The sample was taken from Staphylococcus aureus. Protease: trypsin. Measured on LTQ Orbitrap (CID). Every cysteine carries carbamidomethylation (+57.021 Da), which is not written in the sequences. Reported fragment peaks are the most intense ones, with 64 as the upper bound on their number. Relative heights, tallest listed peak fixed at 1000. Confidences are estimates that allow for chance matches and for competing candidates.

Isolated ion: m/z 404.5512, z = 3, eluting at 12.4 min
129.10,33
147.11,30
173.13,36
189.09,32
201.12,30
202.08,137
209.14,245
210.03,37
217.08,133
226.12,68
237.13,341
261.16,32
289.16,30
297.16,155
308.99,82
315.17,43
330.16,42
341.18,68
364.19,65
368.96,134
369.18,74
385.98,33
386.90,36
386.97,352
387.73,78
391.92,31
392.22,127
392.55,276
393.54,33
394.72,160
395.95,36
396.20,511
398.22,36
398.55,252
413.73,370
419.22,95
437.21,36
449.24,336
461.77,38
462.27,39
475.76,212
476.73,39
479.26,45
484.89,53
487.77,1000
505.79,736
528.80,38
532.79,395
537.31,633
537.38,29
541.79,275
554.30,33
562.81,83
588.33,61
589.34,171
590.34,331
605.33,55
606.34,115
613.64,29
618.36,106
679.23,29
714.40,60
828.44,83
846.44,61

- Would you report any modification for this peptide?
  No, none.

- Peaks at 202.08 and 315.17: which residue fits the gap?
  The residue mass of leucine or isoleucine (L/I) is 113.08, which matches the gap of 113.09.

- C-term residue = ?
  Residue: lysine (K).

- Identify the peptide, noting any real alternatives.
  SNIAVHNSEIK - almost certain

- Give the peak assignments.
  505.79 (y9(2+)); 413.73 (y7(2+)); 449.24 (y8(2+)); 202.08 (b2); 562.81 (y10(2+)); 369.18 (b4-NH3); 364.19 (y6(2+)); 315.17 (b3); 330.16 (SEI internal); 476.73 (b9(2+)); 129.10 (y1-H2O); 554.30 (y10-NH3(2+)); 147.11 (y1)

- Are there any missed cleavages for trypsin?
  No, none.